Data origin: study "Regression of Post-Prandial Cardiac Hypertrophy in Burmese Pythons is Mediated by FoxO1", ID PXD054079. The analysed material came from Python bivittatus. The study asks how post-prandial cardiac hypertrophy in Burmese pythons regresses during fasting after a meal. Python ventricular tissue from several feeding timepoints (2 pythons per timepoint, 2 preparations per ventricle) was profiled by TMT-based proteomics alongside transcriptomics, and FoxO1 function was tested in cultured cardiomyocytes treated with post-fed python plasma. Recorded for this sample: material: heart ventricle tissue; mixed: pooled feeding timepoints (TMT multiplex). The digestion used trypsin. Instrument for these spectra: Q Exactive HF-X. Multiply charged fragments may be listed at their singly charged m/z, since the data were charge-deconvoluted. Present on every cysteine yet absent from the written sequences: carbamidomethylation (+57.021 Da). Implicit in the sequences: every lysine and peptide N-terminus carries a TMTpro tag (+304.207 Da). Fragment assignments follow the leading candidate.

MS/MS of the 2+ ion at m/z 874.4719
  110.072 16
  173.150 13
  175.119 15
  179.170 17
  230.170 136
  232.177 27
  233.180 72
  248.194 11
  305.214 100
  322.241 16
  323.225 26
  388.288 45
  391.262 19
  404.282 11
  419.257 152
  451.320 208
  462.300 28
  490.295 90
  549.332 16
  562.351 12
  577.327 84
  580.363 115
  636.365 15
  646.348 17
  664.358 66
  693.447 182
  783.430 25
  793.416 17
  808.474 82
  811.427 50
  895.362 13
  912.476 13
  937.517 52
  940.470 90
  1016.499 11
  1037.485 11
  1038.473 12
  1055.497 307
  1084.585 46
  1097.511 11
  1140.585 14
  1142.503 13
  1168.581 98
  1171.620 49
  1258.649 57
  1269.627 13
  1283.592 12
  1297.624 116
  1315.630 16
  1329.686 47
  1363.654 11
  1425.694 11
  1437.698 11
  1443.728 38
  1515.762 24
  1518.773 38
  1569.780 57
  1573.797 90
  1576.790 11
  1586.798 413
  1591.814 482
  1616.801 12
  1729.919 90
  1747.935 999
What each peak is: 451.320 (y1); 580.363 (y2); 693.447 (y3); 808.474 (y4); 937.517 (y5); 1084.585 (y6); 1171.620 (y7); 1258.649 (y8); 1329.686 (y9); 419.257 (b1); 490.295 (b2); 577.327 (b3); 664.358 (b4); 811.427 (b5); 940.470 (b6); 1055.497 (b7); 1168.581 (b8); 1297.624 (b9); 562.351 (y2-H2O); 646.348 (b4-H2O); 793.416 (b5-H2O); 1037.485 (b7-H2O); 1038.473 (b7-NH3); 391.262 (a1); 462.300 (a2); 549.332 (a3); 636.365 (a4); 783.430 (a5); 912.476 (a6); 1140.585 (a8); 1269.627 (a9); 1747.935 (parent); 305.214 (cleaved tag)
Best match: NASSFEDIEK, probability 99%
Mods: only the fixed ones | Formula: C64[13C]14H124N14[15N]4O26 | Mass error: +0.4 ppm | Matched intensity: 64% | Source protein: Src substrate cortactin isoform X1 (CTTN, A0A9F2WD71) | Residues: 319-328 | Species: Python bivittatus | Precursor neutral mass: 1746.929 Da | Order not fixed by the main ion series: none